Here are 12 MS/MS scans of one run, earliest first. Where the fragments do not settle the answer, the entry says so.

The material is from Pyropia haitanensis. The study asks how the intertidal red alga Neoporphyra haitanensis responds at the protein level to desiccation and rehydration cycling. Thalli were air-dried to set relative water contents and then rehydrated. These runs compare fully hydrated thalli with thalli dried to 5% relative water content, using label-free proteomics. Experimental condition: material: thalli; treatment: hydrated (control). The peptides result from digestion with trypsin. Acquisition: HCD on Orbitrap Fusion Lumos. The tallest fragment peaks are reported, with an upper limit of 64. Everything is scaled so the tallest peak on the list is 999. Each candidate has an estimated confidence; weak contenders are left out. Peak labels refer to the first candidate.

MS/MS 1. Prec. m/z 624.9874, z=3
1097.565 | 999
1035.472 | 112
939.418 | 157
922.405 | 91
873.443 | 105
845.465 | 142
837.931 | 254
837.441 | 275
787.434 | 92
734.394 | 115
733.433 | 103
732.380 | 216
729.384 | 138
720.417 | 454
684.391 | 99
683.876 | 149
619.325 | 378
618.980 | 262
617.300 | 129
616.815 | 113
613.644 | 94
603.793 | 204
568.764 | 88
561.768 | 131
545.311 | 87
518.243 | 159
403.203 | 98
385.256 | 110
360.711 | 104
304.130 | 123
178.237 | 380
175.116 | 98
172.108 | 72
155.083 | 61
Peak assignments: 175.12: y1, 385.26: y3, 720.42: y6, 360.71: y6++, 729.38: y13++, 837.44: y15++, 939.42: b9, 1035.47: b10-NH3, 172.11: a2, 618.98: prec-H2O+++
Top hit: QATDVATTELTPTHPIR plus a sodium ion in place of a proton (+21.982 Da), site not determined
Assignment confidence: 40%

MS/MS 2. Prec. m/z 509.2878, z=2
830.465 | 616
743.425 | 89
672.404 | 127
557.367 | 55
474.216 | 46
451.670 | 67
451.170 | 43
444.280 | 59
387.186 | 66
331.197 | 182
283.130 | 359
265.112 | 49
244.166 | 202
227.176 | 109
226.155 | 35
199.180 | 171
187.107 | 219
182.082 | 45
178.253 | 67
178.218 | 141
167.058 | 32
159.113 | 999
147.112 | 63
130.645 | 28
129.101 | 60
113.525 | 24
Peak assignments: 147.11: y1, 244.17: y2, 331.20: y3, 444.28: y4, 557.37: y5, 672.40: y6, 743.43: y7, 830.47: y8, 187.11: b2, 129.10: y1-H2O, 226.16: y2-H2O, 159.11: a2, 199.18: internal IL-CO, 227.18: internal IL, 387.19: internal SADI
Top hit: SVSADILSPK selected as M+1
Assignment confidence: 99%

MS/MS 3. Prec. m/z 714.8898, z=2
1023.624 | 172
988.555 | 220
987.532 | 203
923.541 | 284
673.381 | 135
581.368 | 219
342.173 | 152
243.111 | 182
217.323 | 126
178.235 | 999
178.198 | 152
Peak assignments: 581.37: y5, 987.53: y9, 243.11: b2, 342.17: b3
Top hit: QNVVGM[Oxidation]TTPPVLR selected as M+1
Assignment confidence: 75%

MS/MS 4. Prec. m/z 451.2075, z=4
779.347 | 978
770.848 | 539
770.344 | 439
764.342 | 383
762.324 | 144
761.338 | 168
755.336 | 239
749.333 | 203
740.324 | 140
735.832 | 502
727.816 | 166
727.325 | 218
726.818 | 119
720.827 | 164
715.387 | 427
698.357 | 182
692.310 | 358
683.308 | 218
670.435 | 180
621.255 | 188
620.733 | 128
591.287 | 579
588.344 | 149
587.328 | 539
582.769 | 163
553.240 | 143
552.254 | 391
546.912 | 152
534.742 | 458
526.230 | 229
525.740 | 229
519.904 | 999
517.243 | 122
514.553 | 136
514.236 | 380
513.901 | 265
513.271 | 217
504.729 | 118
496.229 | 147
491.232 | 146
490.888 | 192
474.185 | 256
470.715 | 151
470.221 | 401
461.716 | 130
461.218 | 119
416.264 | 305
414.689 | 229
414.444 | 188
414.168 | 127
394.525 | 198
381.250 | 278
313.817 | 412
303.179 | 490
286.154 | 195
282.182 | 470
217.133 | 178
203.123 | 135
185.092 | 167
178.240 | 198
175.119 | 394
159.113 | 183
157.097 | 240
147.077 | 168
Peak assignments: 175.12: y1, 303.18: y2, 416.26: y3, 587.33: y5, 715.39: y6, 534.74: y9++, 591.29: y10++, 692.31: y12++, 735.83: y13++, 779.35: y14++, 414.44: y15++++, 621.26: b6, 286.15: y2-NH3, 698.36: y6-NH3, 525.74: y9-H2O++, 526.23: y9-NH3++, 582.77: y10-NH3++, 683.31: y12-H2O++, 727.33: y13-NH3++, 770.34: y14-H2O++, 217.13: a2, 157.10: internal PS-CO, 185.09: internal PS, 474.19: internal PSSSD, 770.85: y14-H2O++ 13C
Top hit: FPSSSDLESVQGNIQR and a calcium ion in place of two protons (+37.947 Da), position not fixed by the fragments
Assignment confidence: 90%

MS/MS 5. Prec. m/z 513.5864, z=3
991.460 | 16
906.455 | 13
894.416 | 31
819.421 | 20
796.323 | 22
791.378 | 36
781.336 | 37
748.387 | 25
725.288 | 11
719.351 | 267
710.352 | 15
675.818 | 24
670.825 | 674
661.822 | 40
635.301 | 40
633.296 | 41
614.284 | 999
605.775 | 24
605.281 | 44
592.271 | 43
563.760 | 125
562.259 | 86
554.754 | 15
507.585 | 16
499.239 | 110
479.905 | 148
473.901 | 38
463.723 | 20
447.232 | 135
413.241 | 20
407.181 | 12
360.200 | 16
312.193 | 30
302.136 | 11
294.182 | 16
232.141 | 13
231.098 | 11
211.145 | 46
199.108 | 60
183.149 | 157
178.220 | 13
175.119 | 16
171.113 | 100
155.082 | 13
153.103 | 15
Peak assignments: 175.12: y1, 232.14: y2, 360.20: y3, 447.23: y4, 562.26: y5, 633.30: y6, 563.76: y11++, 614.28: y12++, 670.83: y13++, 719.35: y14++, 479.91: y14+++, 199.11: b2, 312.19: b3, 413.24: b4, 635.30: b6, 748.39: b7, 819.42: b8, 906.46: b9, 554.75: y11-H2O++, 605.28: y12-H2O++, 605.78: y12-NH3++, 661.82: y13-H2O++, 710.35: y14-H2O++, 294.18: b3-H2O, 171.11: a2, 507.59: prec-H2O+++, 183.15: internal PI-CO, 211.15: internal PI
Top hit: TPITEAIASADSQGR and a sodium ion in place of a proton (+21.982 Da), position not fixed by the fragments
Assignment confidence: 90%

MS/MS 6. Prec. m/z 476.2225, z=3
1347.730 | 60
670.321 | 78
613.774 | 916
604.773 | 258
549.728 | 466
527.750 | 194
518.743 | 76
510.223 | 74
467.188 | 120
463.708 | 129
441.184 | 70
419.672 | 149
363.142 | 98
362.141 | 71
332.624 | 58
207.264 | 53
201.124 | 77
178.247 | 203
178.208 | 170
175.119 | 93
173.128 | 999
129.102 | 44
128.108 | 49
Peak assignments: -
Top hit: unidentified

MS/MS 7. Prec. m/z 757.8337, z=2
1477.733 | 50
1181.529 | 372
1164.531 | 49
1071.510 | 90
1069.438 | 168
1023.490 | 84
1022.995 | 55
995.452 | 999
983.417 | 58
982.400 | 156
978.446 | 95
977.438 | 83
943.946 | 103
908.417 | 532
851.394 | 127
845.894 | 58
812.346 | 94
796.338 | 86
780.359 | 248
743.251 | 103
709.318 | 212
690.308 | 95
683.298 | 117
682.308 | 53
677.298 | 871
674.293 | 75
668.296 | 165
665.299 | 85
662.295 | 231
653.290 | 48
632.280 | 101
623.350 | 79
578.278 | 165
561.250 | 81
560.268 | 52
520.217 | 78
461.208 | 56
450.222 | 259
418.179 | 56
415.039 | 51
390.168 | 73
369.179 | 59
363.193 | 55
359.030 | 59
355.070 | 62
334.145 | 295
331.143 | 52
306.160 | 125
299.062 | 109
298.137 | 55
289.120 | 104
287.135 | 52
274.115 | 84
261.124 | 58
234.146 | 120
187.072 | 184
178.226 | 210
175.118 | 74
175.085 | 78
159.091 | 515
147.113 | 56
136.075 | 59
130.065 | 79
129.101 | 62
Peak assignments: 147.11: y1, 709.32: y6, 780.36: y7, 851.39: y8, 908.42: y9, 995.45: y10, 1181.53: y11, 187.07: b2, 334.15: b3, 520.22: b4, 129.10: y1-H2O, 977.44: y10-H2O, 287.14: internal SGAA, 331.14: internal WSG, 418.18: internal AAM[Oxidation]Q, 159.09: Imm-W, 978.45: y10-H2O 13C
Top hit: DAFWSGAAM[Oxidation]QSE[Methyl]GK
Assignment confidence: 85%

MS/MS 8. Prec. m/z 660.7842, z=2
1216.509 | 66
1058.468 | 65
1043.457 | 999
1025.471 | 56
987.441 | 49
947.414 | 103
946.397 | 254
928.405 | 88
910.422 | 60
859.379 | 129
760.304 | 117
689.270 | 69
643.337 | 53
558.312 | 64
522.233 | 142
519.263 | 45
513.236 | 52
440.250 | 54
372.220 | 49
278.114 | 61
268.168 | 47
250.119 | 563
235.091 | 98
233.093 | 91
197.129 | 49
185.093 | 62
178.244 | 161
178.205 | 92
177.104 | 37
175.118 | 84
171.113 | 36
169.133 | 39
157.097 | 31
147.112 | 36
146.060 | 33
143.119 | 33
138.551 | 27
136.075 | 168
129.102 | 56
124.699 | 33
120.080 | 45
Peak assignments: 689.27: y6, 760.30: y7, 859.38: y8, 946.40: y9, 1043.46: y10, 278.11: b2, 928.41: y9-H2O, 947.41: b9-H2O, 250.12: a2, 143.12: internal VA-CO, 157.10: internal PS-CO, 171.11: internal VA, 185.09: internal PS, 136.08: Imm-Y
Top hit: NYPSVAMAMVTD with a sodium ion in place of a proton (+21.982 Da) (unlocalised)
Assignment confidence: 40%

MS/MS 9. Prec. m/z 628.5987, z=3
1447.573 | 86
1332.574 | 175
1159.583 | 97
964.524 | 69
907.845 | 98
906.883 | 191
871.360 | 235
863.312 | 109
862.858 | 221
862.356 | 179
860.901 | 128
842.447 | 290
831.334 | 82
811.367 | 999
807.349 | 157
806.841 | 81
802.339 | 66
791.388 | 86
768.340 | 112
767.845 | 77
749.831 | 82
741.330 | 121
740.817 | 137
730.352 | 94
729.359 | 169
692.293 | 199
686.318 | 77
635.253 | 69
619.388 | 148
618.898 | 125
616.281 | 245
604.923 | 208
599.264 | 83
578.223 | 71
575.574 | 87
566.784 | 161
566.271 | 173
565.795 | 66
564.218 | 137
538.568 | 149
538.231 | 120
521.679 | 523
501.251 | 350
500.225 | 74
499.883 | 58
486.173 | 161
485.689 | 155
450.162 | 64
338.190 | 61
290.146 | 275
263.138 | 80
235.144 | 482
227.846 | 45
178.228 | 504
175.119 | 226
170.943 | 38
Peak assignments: 175.12: y1, 338.19: y2, 501.25: y3, 616.28: y4, 729.36: y5, 842.45: y6, 692.29: y11++, 806.84: y13++, 538.23: y13+++, 871.36: y14++, 906.88: y15++, 604.92: y15+++, 635.25: y10-NH3++, 740.82: y12-NH3++, 862.36: y14-H2O++, 862.86: y14-NH3++, 538.57: y13+++ 13C, 807.35: y13++ 13C
Top hit: AAEDNPGYADLIDYYR and a calcium ion in place of two protons (+37.947 Da), position not fixed by the fragments
Assignment confidence: 90%

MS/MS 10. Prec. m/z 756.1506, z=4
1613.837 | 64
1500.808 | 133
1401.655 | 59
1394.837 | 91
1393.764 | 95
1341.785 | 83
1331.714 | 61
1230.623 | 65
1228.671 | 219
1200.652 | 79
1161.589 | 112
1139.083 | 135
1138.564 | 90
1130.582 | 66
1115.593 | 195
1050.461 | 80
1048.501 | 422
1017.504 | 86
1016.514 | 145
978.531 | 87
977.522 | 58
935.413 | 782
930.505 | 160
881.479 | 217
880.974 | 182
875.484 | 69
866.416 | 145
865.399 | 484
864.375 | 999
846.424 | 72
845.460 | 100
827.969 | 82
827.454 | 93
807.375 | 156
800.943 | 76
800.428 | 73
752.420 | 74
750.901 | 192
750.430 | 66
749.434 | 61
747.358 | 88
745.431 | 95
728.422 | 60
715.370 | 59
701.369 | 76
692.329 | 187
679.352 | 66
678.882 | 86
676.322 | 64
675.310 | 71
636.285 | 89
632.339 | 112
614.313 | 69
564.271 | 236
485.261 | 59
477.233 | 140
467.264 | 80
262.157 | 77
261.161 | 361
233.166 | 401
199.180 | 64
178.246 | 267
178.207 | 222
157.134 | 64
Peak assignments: 477.23: y4, 564.27: y5, 692.33: y6, 864.38: y8, 935.41: y9, 1048.50: y10, 1161.59: y11, 1331.71: y13, 1138.56: y21++, 1230.62: y23++, 261.16: b2, 632.34: b7, 745.43: b8, 1393.76: b13, 845.46: b16++, 880.97: b17++, 930.51: b18++, 675.31: y6-NH3, 977.52: b10-H2O, 800.94: b15-H2O++, 978.53: b19-NH3++, 233.17: a2, 467.26: internal PQAAV, 881.48: b17++ 13C
Top hit: IFVGGSAISYLERPQAAVIIAGDQSSQDK selected as M+1
Assignment confidence: 99%

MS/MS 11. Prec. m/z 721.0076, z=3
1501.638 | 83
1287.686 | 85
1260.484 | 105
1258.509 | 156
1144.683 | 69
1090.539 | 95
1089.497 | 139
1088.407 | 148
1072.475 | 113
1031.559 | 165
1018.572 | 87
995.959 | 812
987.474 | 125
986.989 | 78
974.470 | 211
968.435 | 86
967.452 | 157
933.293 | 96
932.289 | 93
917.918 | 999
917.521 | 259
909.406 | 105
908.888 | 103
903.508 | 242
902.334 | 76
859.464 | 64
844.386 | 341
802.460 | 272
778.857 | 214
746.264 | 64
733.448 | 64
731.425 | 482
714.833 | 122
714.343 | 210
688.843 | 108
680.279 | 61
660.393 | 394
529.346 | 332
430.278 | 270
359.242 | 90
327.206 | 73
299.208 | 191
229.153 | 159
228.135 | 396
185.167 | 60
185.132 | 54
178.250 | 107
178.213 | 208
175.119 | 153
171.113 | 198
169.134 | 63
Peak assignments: 175.12: y1, 359.24: y3, 430.28: y4, 529.35: y5, 660.39: y6, 731.43: y7, 802.46: y8, 903.51: y9, 714.34: y15++, 778.86: y16++, 844.39: y17++, 917.92: y18++, 967.45: y19++, 995.96: y20++, 171.11: b2, 228.14: b3, 327.21: b4, 1258.51: b13, 1501.64: b16, 908.89: y18-H2O++, 909.41: y18-NH3++, 299.21: a4
Top hit: AVGVFMEGGSDADTAAMVALAR with a sodium ion in place of a proton (+21.982 Da); the site is not settled
Assignment confidence: 90%

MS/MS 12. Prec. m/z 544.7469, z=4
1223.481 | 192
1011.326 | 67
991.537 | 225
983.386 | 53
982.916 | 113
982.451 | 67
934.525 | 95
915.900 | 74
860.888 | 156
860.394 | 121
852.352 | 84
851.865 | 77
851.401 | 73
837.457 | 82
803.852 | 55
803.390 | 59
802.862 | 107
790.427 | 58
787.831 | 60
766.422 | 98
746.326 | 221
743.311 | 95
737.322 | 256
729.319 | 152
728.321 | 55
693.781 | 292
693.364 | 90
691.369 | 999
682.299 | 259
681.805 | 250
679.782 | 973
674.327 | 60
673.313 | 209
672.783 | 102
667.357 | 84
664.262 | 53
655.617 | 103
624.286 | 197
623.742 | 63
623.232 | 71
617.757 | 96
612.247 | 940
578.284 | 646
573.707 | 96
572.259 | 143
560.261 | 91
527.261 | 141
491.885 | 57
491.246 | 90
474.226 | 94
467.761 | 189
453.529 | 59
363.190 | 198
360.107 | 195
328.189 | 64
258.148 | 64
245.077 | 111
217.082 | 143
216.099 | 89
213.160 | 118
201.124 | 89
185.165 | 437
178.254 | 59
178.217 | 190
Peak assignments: 363.19: y3, 491.25: y4, 578.28: y5, 691.37: y6, 790.43: y7, 681.81: y12++, 746.33: y13++, 802.86: y14++, 860.39: y15++, 213.16: b2, 328.19: b3, 572.26: b5, 1223.48: b11, 258.15: y2-H2O, 474.23: y4-NH3, 560.26: y5-H2O, 674.33: y6-NH3, 672.78: y12-H2O++, 737.32: y13-H2O++, 851.87: y15-NH3++, 915.90: y16-H2O++, 185.17: a2, 360.11: internal DED
Top hit: LVDEDIEDAANYVLSQSEK, carrying a calcium ion in place of two protons (+37.947 Da) at an undetermined site
Assignment confidence: 90%